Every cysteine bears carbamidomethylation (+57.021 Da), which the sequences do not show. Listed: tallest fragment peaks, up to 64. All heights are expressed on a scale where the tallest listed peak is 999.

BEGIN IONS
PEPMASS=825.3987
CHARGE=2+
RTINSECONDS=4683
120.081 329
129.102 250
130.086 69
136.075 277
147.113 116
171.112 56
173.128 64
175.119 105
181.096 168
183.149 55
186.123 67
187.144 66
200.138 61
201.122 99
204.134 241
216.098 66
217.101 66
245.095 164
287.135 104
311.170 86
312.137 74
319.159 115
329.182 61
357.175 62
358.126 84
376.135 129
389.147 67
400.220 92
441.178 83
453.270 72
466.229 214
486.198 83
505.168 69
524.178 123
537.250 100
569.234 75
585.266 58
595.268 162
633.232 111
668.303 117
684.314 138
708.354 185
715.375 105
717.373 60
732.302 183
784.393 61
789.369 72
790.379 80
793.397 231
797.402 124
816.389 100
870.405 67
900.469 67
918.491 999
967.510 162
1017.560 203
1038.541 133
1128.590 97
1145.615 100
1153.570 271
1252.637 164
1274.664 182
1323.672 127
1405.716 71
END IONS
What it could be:
1) M[+15.9949]PMEQVPILEFDGK | 0.98
Modified residues: oxidation on M1 | Theoretical neutral mass: 1648.7841 Da | Explained intensity: 62% | Bonds covered: 11 of 13 | Precursor neutral mass: 1648.783 Da | Order not fixed by the main ion series: M1-P2, P7-I8
Marked peaks: 918.491 y8; 120.081 immonium F; 129.102 y1-18; 204.134 y2; 793.397 p-64^2; 466.229 y4; 1017.560 y9; 708.354 y6; 732.302 b6; 1274.664 y11; 181.096 b2-64; 245.095 b2; 595.268 y5; 376.135 b3; 668.303 b6-64; 147.113 y1; 319.159 y3; 633.232 b5; 1145.615 y10; 816.389 p-18^2; 1128.590 y10-17; 358.126 b3-18; 441.178 b4-64; 486.198 internal PMEQ; 569.234 b5-64; 312.137 b3-64; 453.270 internal PILE; 130.086 y1-17; 186.123 y2-18; 389.147 internal MEQ; 217.101 a2; 357.175 internal EQV; 585.266 internal PMEQV

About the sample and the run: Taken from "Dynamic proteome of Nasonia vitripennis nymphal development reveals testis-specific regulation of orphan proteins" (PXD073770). Species sampled: Nasonia vitripennis. Digestion: trypsin. Instrument of acquisition: Q Exactive HF.